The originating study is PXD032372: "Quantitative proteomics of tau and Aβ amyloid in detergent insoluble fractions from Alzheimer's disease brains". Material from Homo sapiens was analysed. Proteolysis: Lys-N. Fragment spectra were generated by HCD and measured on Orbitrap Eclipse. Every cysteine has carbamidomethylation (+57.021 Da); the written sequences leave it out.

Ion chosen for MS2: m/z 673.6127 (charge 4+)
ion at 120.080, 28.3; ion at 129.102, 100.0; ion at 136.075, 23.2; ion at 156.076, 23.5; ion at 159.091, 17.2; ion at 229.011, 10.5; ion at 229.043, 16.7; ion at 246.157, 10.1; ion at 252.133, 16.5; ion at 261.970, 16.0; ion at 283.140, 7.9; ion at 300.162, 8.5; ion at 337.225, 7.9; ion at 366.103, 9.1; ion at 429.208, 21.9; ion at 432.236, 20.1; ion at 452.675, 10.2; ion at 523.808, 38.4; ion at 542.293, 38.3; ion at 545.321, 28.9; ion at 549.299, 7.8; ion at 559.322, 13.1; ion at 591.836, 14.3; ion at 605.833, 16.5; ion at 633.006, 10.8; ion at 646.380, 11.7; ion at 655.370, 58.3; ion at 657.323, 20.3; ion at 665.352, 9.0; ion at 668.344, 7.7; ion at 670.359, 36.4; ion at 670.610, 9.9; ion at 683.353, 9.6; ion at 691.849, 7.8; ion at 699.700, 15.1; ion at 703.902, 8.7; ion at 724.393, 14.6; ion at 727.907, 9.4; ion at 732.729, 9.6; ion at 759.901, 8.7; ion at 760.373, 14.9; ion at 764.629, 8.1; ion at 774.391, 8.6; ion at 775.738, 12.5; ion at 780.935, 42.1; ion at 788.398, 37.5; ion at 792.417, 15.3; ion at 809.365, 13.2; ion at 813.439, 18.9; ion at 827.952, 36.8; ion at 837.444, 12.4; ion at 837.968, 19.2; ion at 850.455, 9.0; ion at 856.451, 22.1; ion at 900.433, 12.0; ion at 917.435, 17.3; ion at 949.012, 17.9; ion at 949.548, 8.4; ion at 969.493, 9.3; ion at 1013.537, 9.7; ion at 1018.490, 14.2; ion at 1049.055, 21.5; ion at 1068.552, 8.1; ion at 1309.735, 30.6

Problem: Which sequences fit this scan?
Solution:
- KIVHDYRQGIVPPGLTENELWRA, probability 99%

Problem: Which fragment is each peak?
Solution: 136.075 immonium Y; 159.091 immonium W; 246.157 y2; 252.133 PPG internal; 432.236 y3; 545.321 y4; 549.299 b9^2; 605.833 b10^2; 646.380 b11-18^2; 655.370 b11^2; 657.323 y5-17; 683.353 y12-17^2; 691.849 y12^2; 703.902 b12^2; 780.935 b14^2; 788.398 y6; 900.433 y7-17; 917.435 y7; 1018.490 y8; 1309.735 b11